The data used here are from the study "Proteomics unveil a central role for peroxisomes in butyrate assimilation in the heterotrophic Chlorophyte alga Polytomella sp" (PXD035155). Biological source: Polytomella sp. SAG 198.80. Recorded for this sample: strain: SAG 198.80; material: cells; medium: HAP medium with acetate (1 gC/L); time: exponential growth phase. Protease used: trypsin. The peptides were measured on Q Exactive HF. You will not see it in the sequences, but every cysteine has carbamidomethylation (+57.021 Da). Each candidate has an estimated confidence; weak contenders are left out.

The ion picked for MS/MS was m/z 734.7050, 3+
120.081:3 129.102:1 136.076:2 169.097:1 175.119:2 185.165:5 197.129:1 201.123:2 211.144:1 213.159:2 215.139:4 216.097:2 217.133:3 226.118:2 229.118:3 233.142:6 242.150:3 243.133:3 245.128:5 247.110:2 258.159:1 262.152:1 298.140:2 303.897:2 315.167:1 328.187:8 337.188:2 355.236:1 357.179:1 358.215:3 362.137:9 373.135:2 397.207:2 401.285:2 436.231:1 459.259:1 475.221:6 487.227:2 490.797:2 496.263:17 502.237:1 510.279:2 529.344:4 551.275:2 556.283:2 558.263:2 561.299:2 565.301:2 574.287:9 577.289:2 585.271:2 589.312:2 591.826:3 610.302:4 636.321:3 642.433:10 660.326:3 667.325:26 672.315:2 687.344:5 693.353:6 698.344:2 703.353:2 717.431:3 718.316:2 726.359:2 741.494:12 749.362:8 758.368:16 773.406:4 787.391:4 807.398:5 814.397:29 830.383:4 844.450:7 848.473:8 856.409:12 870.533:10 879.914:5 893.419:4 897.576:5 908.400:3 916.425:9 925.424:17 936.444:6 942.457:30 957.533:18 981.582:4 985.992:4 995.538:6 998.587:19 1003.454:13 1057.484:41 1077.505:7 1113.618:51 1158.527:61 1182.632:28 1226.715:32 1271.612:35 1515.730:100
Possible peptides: {"VLDVM[Oxidation]LPFLTDQFGNPHSR": 0.98}
Calculated monoisotopic mass: 2201.0939 Da
Error: -0.3 ppm
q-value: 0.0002
Fragment annotation: y1 +R (175.12), y2 +S (262.15), y4 +PH (496.26), y5 +N (610.30), y6 +G (667.33), y7 +F (814.40), y8 +Q (942.46), y9 +D (1057.48), y10 +T (1158.53), y11 +L (1271.61), y13 +PF (1515.73), y13(2+) (758.37), b2 +VL (213.16), b3 +D (328.19), b5 +VM[Oxidation] (574.29), y2-17 (245.13), y8-17 (925.42), y13-18(2+) (749.36), y15-17(2+) (879.91), b5-18 (556.28), a2 (185.17), int(LT-18) (197.13), int(LD-28) (201.12), int(LP) (211.14), int(LT) (215.14), int(LD) (229.12), int(VM[Oxidation]) (247.11), int(LPF) (358.22), int(DVM[Oxidation]) (362.14), int(PFLT) (459.26), int(LDVM[Oxidation]) (475.22), imm(F) (120.08)